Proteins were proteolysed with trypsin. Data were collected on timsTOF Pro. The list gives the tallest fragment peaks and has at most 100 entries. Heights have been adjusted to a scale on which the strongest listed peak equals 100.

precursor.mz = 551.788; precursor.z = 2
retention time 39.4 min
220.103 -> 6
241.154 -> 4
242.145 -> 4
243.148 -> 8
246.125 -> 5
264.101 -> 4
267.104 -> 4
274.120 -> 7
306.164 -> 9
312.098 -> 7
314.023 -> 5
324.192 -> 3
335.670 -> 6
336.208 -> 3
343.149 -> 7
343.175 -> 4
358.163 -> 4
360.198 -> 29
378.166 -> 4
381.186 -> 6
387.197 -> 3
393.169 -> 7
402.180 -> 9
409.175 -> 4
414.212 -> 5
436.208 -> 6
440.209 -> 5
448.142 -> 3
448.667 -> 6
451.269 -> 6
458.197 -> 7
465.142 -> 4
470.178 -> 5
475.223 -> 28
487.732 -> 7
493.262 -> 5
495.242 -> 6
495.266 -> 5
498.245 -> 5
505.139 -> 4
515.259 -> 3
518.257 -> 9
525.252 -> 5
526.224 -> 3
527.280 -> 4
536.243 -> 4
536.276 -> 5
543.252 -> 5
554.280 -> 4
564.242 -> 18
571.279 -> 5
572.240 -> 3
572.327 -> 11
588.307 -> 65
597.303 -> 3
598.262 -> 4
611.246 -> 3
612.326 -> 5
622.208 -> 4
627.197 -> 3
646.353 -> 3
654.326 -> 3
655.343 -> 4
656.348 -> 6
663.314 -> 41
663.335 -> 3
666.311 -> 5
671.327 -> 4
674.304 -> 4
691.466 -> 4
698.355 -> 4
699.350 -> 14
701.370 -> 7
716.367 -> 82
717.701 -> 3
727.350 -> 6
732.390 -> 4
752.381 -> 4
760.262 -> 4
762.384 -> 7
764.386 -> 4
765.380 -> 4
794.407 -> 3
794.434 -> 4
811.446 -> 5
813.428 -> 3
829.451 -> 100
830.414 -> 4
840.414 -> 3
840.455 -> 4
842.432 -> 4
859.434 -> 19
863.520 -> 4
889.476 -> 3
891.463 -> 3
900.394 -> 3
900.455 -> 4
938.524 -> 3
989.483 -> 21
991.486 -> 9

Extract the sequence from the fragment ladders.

Precursor: m/z 551.788; charge: 2+; neutral mass: 1101.561 Da.

Take water plus a proton (19.018) as the start and read the y series from the C-terminus:
y 360.198: +341.180 = a gap, not read here
y 475.223: +115.025 = D
y 588.307: +113.084 = L/I
y 716.367: +128.060 = Q
y 829.451: +113.084 = L/I
y 989.483: +160.032 = C(+57.02)
Intact peptide (MH+) less the final y ion: 113.09 = L/I

We read the b series from the N-terminus, starting from a proton (1.007):
b2 274.120: +273.113 = possibly C(+57.02) + L/I, or S + W
b4 515.259: +241.139 = possibly L/I + Q

Putting the steps together: LC[Carbamidomethyl]LQLD(341.180 Da). This is not a full sequence. I and L are not distinguished.

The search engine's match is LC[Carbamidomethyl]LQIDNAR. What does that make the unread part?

The gap of 341.180 is NAR, calculated 341.181.
Total: 1101.560 Da calculated, 1101.561 Da from the precursor.

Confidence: 0.99
Fragment ions: y(3) 360.198, y(4) 475.223, y(5) 588.307, y(6) 716.367, y(7) 829.451, y(8) 989.483, y(8)++ 495.242, b(2) 274.120, b(4) 515.259, y(3)-NH3 343.175, y(4)-NH3 458.197, y(5)-NH3 571.279, y(6)-H2O 698.355, y(7)-H2O 811.446, a(2) 246.125, int. C[Carbamidomethyl]LQ 402.180